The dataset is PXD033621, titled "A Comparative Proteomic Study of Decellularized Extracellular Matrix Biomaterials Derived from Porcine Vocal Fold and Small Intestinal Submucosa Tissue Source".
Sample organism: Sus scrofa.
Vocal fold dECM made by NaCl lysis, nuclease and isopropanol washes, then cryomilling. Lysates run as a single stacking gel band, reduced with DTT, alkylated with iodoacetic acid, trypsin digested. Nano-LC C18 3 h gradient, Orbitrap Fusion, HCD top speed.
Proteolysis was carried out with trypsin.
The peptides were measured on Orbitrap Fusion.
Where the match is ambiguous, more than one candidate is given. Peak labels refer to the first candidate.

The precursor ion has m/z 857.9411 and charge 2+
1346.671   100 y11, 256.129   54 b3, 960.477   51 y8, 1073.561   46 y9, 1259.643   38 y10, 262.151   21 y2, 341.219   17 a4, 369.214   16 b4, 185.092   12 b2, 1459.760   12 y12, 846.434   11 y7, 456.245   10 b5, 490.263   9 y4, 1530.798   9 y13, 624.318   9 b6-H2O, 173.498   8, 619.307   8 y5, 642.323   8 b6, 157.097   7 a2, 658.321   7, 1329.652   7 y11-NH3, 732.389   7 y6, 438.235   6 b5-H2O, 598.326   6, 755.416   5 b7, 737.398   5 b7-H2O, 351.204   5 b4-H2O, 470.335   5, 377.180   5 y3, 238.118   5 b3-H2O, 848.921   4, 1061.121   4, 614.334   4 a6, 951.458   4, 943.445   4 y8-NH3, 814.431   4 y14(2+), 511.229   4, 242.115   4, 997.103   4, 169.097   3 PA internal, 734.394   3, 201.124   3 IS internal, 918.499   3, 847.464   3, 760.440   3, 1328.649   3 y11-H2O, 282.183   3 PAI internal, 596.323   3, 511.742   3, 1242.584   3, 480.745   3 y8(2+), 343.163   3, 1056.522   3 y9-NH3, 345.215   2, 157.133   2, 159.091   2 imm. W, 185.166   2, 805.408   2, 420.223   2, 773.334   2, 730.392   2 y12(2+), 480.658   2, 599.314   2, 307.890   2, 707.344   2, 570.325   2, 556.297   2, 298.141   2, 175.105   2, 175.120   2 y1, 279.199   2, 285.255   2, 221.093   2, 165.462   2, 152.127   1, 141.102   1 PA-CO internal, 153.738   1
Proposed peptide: SPAISWINNLELDSR
Confidence: near certain
Molecular formula: C75H119N21O25
Precursor error: -0.6 ppm
Cleavages seen: 14 of 14
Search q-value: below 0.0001
Precursor neutral mass: 1713.868 Da
Residues whose order the peaks leave open: none